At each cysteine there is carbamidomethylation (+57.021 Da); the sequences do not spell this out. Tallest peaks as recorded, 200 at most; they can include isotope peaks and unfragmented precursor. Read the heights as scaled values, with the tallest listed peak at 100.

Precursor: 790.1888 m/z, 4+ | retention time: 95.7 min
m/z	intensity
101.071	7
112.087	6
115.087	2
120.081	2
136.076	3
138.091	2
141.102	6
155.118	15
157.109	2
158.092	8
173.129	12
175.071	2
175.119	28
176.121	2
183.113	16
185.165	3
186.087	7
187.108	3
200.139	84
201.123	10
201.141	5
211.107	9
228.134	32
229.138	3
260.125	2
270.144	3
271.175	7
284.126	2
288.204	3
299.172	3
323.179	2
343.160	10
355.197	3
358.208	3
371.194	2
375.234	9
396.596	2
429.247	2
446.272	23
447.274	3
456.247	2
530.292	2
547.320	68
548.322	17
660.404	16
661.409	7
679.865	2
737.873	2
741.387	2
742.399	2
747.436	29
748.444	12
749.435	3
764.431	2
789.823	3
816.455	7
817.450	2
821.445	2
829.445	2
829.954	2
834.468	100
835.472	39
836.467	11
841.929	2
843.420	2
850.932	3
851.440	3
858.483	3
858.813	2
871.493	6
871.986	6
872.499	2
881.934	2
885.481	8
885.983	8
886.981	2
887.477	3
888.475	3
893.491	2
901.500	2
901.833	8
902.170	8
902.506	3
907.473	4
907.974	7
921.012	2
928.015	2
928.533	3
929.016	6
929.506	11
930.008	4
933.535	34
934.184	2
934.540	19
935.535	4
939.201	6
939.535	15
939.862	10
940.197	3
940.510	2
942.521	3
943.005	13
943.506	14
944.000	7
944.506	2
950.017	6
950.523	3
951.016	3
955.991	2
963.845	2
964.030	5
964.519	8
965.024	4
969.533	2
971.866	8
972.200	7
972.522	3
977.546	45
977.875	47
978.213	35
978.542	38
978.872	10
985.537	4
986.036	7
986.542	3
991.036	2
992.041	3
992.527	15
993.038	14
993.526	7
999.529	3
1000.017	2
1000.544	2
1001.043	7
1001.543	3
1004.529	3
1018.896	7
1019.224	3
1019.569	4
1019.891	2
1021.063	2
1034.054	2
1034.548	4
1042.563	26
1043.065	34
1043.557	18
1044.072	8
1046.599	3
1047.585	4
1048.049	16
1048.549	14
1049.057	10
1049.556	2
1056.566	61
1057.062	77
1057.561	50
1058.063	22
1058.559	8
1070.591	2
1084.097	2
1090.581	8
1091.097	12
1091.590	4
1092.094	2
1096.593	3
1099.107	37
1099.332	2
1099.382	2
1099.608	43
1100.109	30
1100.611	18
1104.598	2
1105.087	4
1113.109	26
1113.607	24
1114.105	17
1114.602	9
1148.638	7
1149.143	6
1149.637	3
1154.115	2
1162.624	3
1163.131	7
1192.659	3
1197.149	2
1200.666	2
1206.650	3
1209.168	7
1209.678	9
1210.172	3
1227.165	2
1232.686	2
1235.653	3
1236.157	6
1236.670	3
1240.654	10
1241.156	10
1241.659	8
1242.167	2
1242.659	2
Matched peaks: 175.12 [y1] | 288.20 [y2] | 375.23 [y3] | 446.27 [y4] | 547.32 [y5] | 660.40 [y6] | 747.44 [y7] | 834.47 [y8] | 933.54 [y9] | 1046.60 [y10] | 1209.17 [y22^2] | 858.48 [y23^3] | 901.50 [y24^3] | 939.20 [y25^3] | 977.55 [y26^3] | 228.13 [b2] | 343.16 [b3] | 456.25 [b4] | 741.39 [b6] | 371.19 [b6^2] | 850.93 [b14^2] | 907.47 [b15^2] | 964.03 [b16^2] | 992.53 [b17^2] | 1056.57 [b18^2] | 1113.11 [b19^2] | 1162.62 [b20^2] | 157.11 [y1-H2O] | 158.09 [y1-NH3] | 271.18 [y2-NH3] | 358.21 [y3-NH3] | 429.25 [y4-NH3] | 530.29 [y5-NH3] | 816.46 [y8-H2O] | 1200.67 [y22-NH3^2] | 211.11 [b2-NH3] | 841.93 [b14-H2O^2] | 1048.05 [b18-NH3^2] | 1104.60 [b19-NH3^2] | 1154.12 [b20-NH3^2] | 1197.15 [b21-H2O^2] | 1240.65 [b22-H2O^2] | 200.14 [a2] | 173.13 [internal SI-CO] | 175.07 [internal SS] | 183.11 [internal SI-H2O] | 186.09 [internal GQ] | 187.11 [internal VS] | 201.12 [internal SI] | 260.13 [internal TAS] | 299.17 [internal IGQ] | 101.07 [immonium Q] | 112.09 [immonium R-NH3] | 136.08 [immonium Y] | 176.12 [y1 M+1] | 201.14 [a2 M+1] | 229.14 [b2 M+1] | 447.27 [y4 M+1] | 548.32 [y5 M+1] | 661.41 [y6 M+1] | 748.44 [y7 M+1] | 835.47 [y8 M+1] | 851.44 [b14^2 M+1] | 858.81 [y23^3 M+1] | 907.97 [b15^2 M+1] | 934.54 [y9 M+1] | 935.54 [y9 M+2] | 939.54 [y25^3 M+1] | 939.86 [y25^3 M+2] | 940.20 [y25^3 M+3] | 977.88 [y26^3 M+1] | 978.21 [y26^3 M+2] | 978.54 [y26^3 M+3] | 1048.55 [b18-NH3^2 M+1] | 1049.06 [b18-NH3^2 M+2] | 1049.56 [b18-NH3^2 M+3] | 1057.06 [b18^2 M+1] | 1057.56 [b18^2 M+2] | 1058.06 [b18^2 M+3] | 1113.61 [b19^2 M+1] | 1114.11 [b19^2 M+2] | 1114.60 [b19^2 M+3] | 1163.13 [b20^2 M+1] | 1209.68 [y22^2 M+1] | 1210.17 [y22^2 M+2] | 1241.16 [b22-H2O^2 M+1] | 1241.66 [b22-H2O^2 M+2] | 1242.17 [b22-H2O^2 M+3]
Assignment: NLDIERPTYTNLNRLIGQIVSSITASLR
Conf.: 99%
Modified residues: none; Molecular formula: C137H233N41O44; Monoisotopic mass: 3156.7255 Da; Mass error: +0.2 ppm; Matched intensity: 66%; Bond coverage: 19 of 27; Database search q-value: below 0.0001; Neutral mass: 3156.726 Da; Order not fixed by the main ion series: N1-L2, P7-R14

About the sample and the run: Derived from Mus musculus. Experimental condition: strain: C57BL/6J; material: hippocampus; time: 7 days after status epilepticus induction. Proteins were proteolysed with trypsin. Instrument used: Q Exactive.